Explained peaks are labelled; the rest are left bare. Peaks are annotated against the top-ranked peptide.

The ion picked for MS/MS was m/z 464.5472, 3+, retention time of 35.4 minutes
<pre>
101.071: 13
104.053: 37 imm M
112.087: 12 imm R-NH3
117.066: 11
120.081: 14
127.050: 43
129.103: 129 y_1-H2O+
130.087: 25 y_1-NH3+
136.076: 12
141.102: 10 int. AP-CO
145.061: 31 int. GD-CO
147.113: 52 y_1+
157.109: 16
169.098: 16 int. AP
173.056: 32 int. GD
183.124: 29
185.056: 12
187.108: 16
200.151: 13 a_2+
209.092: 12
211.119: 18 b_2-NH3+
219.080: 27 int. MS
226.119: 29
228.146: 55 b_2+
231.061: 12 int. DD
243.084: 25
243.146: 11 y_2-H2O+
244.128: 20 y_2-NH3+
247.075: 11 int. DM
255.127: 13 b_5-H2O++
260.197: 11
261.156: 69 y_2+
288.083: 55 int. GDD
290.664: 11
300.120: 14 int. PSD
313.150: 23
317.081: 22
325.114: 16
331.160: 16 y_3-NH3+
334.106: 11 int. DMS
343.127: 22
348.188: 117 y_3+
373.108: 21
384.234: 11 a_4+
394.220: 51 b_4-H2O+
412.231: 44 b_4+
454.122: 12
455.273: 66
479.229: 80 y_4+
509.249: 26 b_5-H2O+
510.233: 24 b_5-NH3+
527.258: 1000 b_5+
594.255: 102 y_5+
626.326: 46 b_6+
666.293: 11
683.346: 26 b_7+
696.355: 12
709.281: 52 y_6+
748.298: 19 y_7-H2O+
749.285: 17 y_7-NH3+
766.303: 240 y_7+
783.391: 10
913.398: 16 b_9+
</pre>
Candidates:
1. RAPSDVGDDMSNK (99%)
Calculated monoisotopic mass: 1390.6147 Da | Precursor mass error: +3.6 ppm | Intensity explained: 85% | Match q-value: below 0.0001 | Protein: Syndecan-4 (Sdc4, O35988) | Protein's organism: Mus musculus | Neutral mass: 1390.620 Da | Order taken from the database: R1-A2, P3-S4

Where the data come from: The material is from Mus musculus. Peptides were produced with trypsin as the protease. The spectra come from Q Exactive, and fragmentation was by HCD.